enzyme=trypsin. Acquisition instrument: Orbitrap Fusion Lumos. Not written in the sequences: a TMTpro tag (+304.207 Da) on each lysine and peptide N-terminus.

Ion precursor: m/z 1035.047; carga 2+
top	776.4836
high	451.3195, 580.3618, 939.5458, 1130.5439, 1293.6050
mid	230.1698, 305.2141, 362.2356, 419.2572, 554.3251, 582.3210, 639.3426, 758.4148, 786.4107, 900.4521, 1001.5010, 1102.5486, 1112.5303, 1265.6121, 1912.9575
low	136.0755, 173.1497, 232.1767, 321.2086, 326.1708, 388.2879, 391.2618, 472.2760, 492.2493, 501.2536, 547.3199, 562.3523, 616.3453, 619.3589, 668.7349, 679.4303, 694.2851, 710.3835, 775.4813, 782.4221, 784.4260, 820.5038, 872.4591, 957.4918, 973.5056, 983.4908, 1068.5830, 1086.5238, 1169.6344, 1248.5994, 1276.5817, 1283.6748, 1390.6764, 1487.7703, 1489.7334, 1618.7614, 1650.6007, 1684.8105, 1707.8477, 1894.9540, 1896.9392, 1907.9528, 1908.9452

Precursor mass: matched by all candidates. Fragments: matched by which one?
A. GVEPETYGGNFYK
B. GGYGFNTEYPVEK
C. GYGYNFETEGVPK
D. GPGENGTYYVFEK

Candidate B, GGYGFNTEYPVEK. Per candidate, the matched b and y ions number 4 for A, 21 for B, 6 for C and 6 for D.

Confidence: secure, 99%
Matched peaks: immonium Y = 136.0755; whole tag = 305.2141; internal PVE = 326.1708; b1 = 362.2356; a2 = 391.2618; b2 = 419.2572; y1 = 451.3195; a3 = 554.3251; y2-18 = 562.3523; y2 = 580.3618; b3 = 582.3210; b4 = 639.3426; y3 = 679.4303; a5 = 758.4148; y4 = 776.4836; b5 = 786.4107; a6 = 872.4591; b6 = 900.4521; y5 = 939.5458; a7 = 973.5056; b7-18 = 983.4908; b7 = 1001.5010; y6 = 1068.5830; a8 = 1102.5486; b8-18 = 1112.5303; b8 = 1130.5439; y7 = 1169.6344; a9 = 1265.6121; b9-17 = 1276.5817; y8 = 1283.6748; b9 = 1293.6050; y10 = 1487.7703; b11 = 1489.7334; b12 = 1618.7614; y12 = 1707.8477